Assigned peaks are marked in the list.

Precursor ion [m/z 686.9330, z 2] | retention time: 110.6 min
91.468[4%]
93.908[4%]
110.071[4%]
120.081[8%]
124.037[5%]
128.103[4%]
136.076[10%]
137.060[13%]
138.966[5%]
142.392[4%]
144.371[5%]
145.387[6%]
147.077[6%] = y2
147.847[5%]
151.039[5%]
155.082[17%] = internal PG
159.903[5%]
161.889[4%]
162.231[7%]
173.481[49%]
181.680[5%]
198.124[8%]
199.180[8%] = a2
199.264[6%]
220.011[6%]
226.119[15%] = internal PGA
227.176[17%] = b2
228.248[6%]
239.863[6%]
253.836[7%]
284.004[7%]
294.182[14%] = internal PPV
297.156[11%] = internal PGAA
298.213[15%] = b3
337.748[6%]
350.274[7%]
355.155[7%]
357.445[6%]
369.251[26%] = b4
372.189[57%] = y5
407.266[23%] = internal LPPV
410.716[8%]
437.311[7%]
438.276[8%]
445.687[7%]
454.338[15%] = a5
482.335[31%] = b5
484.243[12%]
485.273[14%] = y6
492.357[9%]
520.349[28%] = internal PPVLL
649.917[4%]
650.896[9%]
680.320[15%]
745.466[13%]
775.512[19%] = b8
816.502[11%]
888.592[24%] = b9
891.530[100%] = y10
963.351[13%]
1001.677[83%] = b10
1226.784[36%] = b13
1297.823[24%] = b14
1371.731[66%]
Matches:
1. LLAALPPVLLPGAAG [0.99]
Modifications: none
Chemical formula: C66H113N15O16
Mass error: +1.8 ppm
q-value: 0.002
Protein match: Transmembrane emp24 domain-containing protein 5 (TMED5, Q9Y3A6)
Residues: 13-27
Precursor neutral mass: 1371.851 Da

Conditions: The sample under study is from Homo sapiens. The sample: run type: fraction series; strain: SK-N-MC expressing HLA-A*02:01; material: cells; health: Ewing sarcoma; treatment: untreated; extract: HLA class I peptides (bb7.2 immunoprecipitation); fraction: 10. Was there a digestion step? No, the peptides were measured without protease treatment. Data were collected on Orbitrap Fusion.